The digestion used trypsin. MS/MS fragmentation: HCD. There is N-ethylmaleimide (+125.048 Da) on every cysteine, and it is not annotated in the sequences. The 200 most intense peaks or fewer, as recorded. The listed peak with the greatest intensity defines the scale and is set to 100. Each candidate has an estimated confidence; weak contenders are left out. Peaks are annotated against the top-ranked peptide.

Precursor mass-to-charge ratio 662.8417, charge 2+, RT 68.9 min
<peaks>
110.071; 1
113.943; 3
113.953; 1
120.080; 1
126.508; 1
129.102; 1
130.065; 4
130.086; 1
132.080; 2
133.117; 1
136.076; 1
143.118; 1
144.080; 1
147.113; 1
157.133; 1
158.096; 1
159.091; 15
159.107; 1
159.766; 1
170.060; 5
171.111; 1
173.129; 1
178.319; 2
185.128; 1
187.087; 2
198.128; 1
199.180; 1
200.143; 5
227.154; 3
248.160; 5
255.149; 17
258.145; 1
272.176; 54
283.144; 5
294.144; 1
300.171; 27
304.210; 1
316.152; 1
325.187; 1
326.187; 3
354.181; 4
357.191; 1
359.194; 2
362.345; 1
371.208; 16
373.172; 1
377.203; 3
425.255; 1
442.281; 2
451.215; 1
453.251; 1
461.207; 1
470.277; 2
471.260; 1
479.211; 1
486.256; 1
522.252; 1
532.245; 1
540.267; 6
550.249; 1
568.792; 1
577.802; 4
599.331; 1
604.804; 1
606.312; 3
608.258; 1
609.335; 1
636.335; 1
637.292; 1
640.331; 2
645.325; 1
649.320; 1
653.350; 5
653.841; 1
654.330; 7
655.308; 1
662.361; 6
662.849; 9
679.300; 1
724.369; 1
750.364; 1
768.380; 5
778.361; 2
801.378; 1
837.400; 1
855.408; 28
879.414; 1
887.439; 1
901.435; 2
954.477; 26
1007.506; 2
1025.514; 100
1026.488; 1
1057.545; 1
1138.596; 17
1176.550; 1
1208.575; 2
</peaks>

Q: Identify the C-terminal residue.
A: Lysine [K].

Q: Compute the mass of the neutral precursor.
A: 1323.669 Da. Working: subtract the proton mass 1.00728 from the m/z, then multiply by 2.

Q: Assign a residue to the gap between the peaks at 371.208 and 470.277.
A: Measured gap 99.069 versus residue mass 99.068: a match to valine (V).

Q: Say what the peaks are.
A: y1 +K (147.11), y2 +T (248.16), y3 +E (377.20), y4 +Y (540.27), y5 +L (653.35), y6 +D (768.38), y7 +S (855.41), y8 +V (954.48), y9 +A (1025.51), y10 +L (1138.60), b2 +WL (300.17), b3 +A (371.21), b4 +V (470.28), y1-H2O (129.10), y1-NH3 (130.09), y3-H2O (359.19), y4-H2O (522.25), y6-H2O (750.36), y7-H2O (837.40), y9-H2O (1007.51), a2 (272.18), a4 (442.28), precursor-H2O++ (653.84), precursor-NH3++ (654.33), internal AV-CO (143.12), internal LA-CO (157.13), internal AV (171.11), internal LA (185.13), internal AVS (258.15), internal SDL (316.15), internal AVSD (373.17), internal SDLY (479.21), imm(Y) (136.08), imm(W) (159.09)

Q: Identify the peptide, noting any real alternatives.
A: WLAVSDLYETK
Probability: 0.99

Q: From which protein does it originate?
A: RHTO0S01e15082g1_1 (RHTO0S_01e15082g, A0A061AN22, Rhodotorula toruloides), residues 621 to 631; the same sequence is also encoded elsewhere (other genes: 2).

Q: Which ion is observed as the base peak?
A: m/z 1025.514: y9, the last 9 residues (AVSDLYETK), charge 1+.

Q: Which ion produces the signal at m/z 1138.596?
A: The peak at m/z 1138.596 is assigned to y10, which represents the last 10 residues (LAVSDLYETK), charge 1+.